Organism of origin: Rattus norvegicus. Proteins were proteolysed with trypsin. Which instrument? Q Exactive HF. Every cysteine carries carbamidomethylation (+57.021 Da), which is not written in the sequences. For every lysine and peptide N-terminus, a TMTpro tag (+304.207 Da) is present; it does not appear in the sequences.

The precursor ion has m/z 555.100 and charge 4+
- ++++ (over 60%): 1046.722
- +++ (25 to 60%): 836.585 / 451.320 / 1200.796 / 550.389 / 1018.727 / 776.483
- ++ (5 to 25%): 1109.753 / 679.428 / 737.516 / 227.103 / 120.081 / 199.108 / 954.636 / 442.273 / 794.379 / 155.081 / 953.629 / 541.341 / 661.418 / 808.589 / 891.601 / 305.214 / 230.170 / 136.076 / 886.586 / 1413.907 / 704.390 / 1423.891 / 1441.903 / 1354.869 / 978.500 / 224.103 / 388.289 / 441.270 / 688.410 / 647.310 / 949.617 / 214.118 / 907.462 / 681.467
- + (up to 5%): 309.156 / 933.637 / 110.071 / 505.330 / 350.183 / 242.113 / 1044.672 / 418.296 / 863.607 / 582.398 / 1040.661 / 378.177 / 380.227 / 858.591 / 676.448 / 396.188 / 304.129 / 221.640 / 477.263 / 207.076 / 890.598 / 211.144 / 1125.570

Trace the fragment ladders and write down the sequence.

Precursor neutral mass is 2216.371 Da (m/z 555.100, charge state 4+).

From the C-terminus, the y series, with water plus one proton (19.018) as its origin:
y1 451.320: +432.302 = K(+304.21)
y2 550.389: +99.069 = V
y3 679.428: +129.039 = E
y4 776.483: +97.055 = P
From the final y ion to the full peptide (MH+): 1440.90 = an unresolved gap

b ions in order from the N-terminus, measured from a proton (1.007):
b1 737.516: +736.509 = K(+304.21) with the terminal +304.21
b2 836.585: +99.069 = V
b3 933.637: +97.052 = P
b4 1046.722: +113.085 = L/I
b6 1200.796: +154.074 = tentatively G + P, order unknown
b8 1354.869: +154.073 = tentatively G + P, order unknown
b9 1441.903: +87.034 = S

Combined: KVPL(154.074 Da)(154.073 Da)SPEVK. These steps give only the mass of each gap. L stands for leucine or isoleucine, which have the same mass.

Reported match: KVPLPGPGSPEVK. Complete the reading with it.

- PG: calculated 154.074, observed 154.074
- PG: calculated 154.074, observed 154.073
Peptide mass: 2216.371 Da (calculated).

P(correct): 0.99
Ion assignments: internal-PG = 155.081, internal-PE-CO = 199.108, internal-PL = 211.144, internal-PGS-H2O = 224.103, internal-PE = 227.103, internal-PGS = 242.113, whole tag = 305.214, internal-PGPG = 309.156, internal-PGPGS = 396.188, y1 = 451.320, y2 = 550.389, y3-H2O = 661.418, y3 = 679.428, b1 = 737.516, y4 = 776.483, a2 = 808.589, b2 = 836.585, b3 = 933.637, a4 = 1018.727, b4 = 1046.722, b6 = 1200.796, b8 = 1354.869, a9 = 1413.907, b9-H2O = 1423.891, b9 = 1441.903
Looks chimeric with: HVFAIFNTEQR (3+, m/z 555.97): b2 = 541.341, y5 = 647.310, b3 = 688.410, y6 = 794.379, y7 = 907.462, y8 = 978.500, y9 = 1125.570